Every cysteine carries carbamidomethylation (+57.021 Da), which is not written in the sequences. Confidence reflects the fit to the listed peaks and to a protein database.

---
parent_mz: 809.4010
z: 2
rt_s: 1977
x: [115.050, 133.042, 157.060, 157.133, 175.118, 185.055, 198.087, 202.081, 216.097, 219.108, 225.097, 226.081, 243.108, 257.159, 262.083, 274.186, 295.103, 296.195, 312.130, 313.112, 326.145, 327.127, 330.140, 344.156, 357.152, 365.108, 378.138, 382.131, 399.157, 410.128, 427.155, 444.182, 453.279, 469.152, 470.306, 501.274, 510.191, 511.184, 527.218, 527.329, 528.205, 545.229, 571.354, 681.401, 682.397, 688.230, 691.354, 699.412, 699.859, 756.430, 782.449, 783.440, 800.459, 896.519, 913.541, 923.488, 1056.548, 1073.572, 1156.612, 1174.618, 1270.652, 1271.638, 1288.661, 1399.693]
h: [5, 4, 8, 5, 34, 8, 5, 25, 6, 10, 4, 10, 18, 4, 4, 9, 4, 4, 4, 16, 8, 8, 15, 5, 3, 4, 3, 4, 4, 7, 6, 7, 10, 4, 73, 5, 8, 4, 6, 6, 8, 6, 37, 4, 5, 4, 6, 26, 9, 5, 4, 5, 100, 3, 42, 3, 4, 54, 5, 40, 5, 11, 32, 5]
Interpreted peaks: 800.46 (y7), 470.31 (y4), 1073.57 (y9), 913.54 (y8), 1174.62 (y10), 571.35 (y5), 175.12 (y1), 1288.66 (y11), 699.41 (y6), 202.08 (b2), 243.11 (internal NQ), 313.11 (b3-NH3), 330.14 (b3), 1271.64 (y11-NH3), 453.28 (y4-NH3), 274.19 (y2), 699.86 (y12-H2O^2), 528.21 (b5-NH3), 185.06 (b2-NH3), 326.15 (internal QNT-H2O), 444.18 (b4), 216.10 (internal NT), 527.22 (b5-H2O), 545.23 (b5), 427.16 (b4-NH3), 344.16 (internal QNT), 1399.69 (y12-NH3), 783.44 (y7-NH3), 198.09 (internal NT-H2O), 1270.65 (y11-H2O), 1156.61 (y10-H2O), 257.16 (y2-NH3), 681.40 (y6-H2O), 133.04 (imm. C(cam)), 1056.55 (y9-NH3), 312.13 (b3-H2O), 296.20 (internal PVV), 262.08 (internal TC), 688.23 (b6-NH3), 782.45 (y7-H2O), 357.15 (internal NQN), 896.52 (y8-NH3)
Top candidate: SNQNTCITQTPVVR
Confidence: secure, 99%
Mods: only the fixed ones | Theoretical neutral mass: 1616.7941 Da | Backbone bonds with an ion: 11 of 13 | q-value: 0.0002 | Protein: DNA-directed RNA polymerase subunit beta (rpoB, A0A0K2GAJ6) | Residues: 767-780 | Measured neutral mass: 1616.787 Da

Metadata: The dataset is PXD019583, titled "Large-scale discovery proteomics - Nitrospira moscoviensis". Material from Nitrospira moscoviensis was analysed. The sample: run type: fraction series; strain: M-1; genome: NZ_CP011801.1; material: cells; medium: NOB mineral salts medium with nitrite; setting: membrane bioreactor, steady state; extract: soluble protein fraction, high pH reversed-phase fractionated; fraction: high pH fraction 3. enzyme=trypsin. What were the spectra measured on? Q Exactive.